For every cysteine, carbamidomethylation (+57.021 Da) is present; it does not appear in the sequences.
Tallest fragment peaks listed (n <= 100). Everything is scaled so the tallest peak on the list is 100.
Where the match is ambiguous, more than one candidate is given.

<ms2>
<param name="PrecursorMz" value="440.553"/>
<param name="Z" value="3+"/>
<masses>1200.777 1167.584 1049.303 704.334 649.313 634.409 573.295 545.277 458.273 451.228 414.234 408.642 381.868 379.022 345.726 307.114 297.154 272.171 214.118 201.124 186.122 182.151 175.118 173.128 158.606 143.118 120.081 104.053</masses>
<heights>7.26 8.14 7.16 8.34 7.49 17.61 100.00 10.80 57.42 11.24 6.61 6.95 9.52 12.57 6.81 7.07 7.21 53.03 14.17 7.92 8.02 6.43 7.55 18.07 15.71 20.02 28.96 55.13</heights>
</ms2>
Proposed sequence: NVTVMAMDSVPR - 99%
Mods: none
Molecular formula: C54H94N16O18S2
Cleavages seen: 9 of 11
Source protein: NAD(P) transhydrogenase subunit alpha (pntA, P07001)
Position in protein: 109-120
Protein's organism: Escherichia coli
Stretches of unproven order: N1-V2, T3-V4
Ions assigned: Imm-M = 104.053, internal VT-CO = 173.128, y1 = 175.118, y3^2+ = 186.122, internal VT = 201.124, b2 = 214.118, y2 = 272.171, b3-H2O = 297.154, b4 = 414.234, y4 = 458.273, b5 = 545.277, y5 = 573.295, y6 = 704.334

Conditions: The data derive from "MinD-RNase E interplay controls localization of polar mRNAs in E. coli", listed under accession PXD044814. Material from Escherichia coli was analysed. Sample details: strain: chi1488 (minicell-producing); material: minicells (cell poles); extract: anti-GFP pull-down of MS2-GFP-bound RNA, on-bead tryptic digest. Proteins were digested with trypsin. The instrument in this experiment was Q Exactive Plus. Multiply charged fragments may be listed at their singly charged m/z, since the data were charge-deconvoluted.